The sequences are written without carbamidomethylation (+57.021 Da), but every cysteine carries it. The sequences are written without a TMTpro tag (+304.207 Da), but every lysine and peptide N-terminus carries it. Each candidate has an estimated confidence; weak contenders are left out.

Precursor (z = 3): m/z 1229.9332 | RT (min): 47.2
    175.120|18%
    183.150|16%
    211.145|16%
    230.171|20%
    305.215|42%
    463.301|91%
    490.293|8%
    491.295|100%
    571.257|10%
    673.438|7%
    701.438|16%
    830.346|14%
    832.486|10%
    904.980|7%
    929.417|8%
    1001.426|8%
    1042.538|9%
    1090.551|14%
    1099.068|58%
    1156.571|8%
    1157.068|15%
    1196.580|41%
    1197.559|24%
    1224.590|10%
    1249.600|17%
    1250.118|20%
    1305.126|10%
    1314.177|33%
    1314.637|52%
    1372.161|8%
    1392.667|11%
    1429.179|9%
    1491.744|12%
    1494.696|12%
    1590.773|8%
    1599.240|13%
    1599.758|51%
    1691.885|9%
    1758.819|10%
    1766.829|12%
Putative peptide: WPLMNDEGEDNSSTVSIVGRPVAVSCSYTGR - 90%
Modified residues: only the fixed ones | Formula: C150[13C]7H248N42[15N]2O54S2 | Calculated mass: 3686.7630 Da | Error: +4.0 ppm | Explained intensity: 65% | Species: Mus musculus | Measured neutral mass: 3686.778 Da | Residues the ladder does not order: P2-L3, N5-E7, G8-E9, N11-R20, P21-A23, S25-G30
Peaks accounted for: 491.295 = b1, 463.301 = a1, 1099.068 = y21 2+, 305.215 = intact tag, 1196.580 = y11, 175.120 = y1, 1249.600 = y24 2+, 701.438 = b3, 211.145 = internal PL, 183.150 = internal PL-CO, 1157.068 = y22 2+ 13C, 830.346 = y7, 1090.551 = y21-NH3 2+, 1599.240 = y30 2+, 1491.744 = y14-NH3, 1392.667 = y13-NH3, 1305.126 = y25-H2O 2+, 832.486 = b4, 571.257 = internal PLMND, 1691.885 = y16-NH3, 1156.571 = y22 2+, 929.417 = y8, 673.438 = a3

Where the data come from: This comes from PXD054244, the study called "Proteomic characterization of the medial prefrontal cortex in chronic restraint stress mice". Species sampled: Mus musculus. Experimental condition: material: medial prefrontal cortex. Proteins were subjected to digestion with trypsin. For these measurements the instrument was Orbitrap Fusion Lumos.